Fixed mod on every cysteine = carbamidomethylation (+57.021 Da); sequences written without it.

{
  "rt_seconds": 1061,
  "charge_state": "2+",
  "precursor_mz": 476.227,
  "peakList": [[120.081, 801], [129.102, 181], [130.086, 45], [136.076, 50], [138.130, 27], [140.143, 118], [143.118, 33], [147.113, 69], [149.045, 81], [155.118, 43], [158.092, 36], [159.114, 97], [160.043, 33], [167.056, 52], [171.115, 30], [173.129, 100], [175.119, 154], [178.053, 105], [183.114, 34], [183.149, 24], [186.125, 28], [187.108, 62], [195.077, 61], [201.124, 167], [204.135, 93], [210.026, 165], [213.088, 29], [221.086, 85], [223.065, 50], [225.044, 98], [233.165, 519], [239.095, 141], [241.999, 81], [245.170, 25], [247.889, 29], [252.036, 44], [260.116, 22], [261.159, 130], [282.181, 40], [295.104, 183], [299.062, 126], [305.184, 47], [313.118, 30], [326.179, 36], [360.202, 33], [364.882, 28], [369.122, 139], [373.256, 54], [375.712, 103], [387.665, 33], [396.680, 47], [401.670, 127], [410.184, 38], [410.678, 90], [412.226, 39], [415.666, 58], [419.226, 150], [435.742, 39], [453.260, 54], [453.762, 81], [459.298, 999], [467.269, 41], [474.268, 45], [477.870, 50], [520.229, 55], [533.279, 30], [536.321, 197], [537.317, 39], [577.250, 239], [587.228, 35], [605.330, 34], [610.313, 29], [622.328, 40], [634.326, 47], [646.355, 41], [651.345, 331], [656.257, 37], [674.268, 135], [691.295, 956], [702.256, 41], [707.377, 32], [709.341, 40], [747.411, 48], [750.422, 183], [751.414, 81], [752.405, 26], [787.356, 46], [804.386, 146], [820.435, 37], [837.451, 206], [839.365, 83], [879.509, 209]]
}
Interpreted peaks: y1 = 175.12; y3 = 360.20; y4 = 520.23; y5 = 577.25; y6 = 691.30; y7 = 804.39; b2 = 261.16; y1-NH3 = 158.09; y6-NH3 = 674.27; y7-NH3 = 787.36; a2 = 233.17; immonium F = 120.08
Hits:
1. FLNGCNAR | 0.99
Mods: only the fixed ones | Molecular formula: C39H62N14O12S | Calculated mass: 950.4392 Da

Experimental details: Proteolysis: trypsin. MS/MS on LTQ Orbitrap Elite, fragmentation by HCD.